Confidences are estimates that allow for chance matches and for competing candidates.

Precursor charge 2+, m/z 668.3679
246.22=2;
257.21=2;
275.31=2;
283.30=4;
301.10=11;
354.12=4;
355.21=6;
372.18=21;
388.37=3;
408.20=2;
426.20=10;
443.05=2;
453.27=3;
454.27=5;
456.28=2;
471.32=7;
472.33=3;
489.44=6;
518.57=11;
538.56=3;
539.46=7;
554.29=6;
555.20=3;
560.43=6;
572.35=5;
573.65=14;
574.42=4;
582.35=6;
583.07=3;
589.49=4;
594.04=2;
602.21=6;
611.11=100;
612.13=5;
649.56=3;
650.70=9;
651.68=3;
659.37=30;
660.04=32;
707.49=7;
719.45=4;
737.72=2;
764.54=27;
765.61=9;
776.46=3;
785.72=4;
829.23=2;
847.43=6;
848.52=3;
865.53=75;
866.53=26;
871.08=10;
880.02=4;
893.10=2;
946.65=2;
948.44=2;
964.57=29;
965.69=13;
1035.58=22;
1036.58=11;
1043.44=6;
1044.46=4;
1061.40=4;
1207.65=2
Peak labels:
| m/z | ion |
|---|---|
| 275.31 | y_2 |
| 388.37 | y_3 |
| 489.44 | y_4 |
| 560.43 | y_5 |
| 707.49 | y_6 |
| 764.54 | y_7 |
| 865.53 | y_8 |
| 964.57 | y_9 |
| 1035.58 | y_10 |
| 518.57 | y_10²⁺ |
| 582.35 | y_11²⁺ |
| 611.11 | y_12²⁺ |
| 301.10 | b_3 |
| 372.18 | b_4 |
| 572.35 | b_6 |
| 776.46 | b_8 |
| 847.43 | b_9 |
| 948.44 | b_10 |
| 257.21 | y_2-H2O |
| 946.65 | y_9-H2O |
| 573.65 | y_11-H2O²⁺ |
| 354.12 | b_4-H2O |
| 355.21 | b_4-NH3 |
| 453.27 | b_5-H2O |
| 454.27 | b_5-NH3 |
| 554.29 | b_6-H2O |
| 659.37 | precursor-H2O²⁺ |
| 765.61 | y_7 13C |
| 866.53 | y_8 13C |
| 965.69 | y_9 13C |
| 1036.58 | y_10 13C |
Matches:
- DGQAVTGFATLKK 0.99
Calculated monoisotopic mass: 1334.7194 Da
Bond coverage: 11 of 12
Observed mass: 1334.721 Da

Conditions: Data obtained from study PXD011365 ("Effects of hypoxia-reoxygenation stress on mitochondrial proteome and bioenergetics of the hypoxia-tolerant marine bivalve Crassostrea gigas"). The sample was obtained from Magallana gigas. Sample details: material: gill mitochondria. Digestion was done with trypsin. Peptide fragmentation: CID. MS2 resolution: low (0.5 m/z tolerance).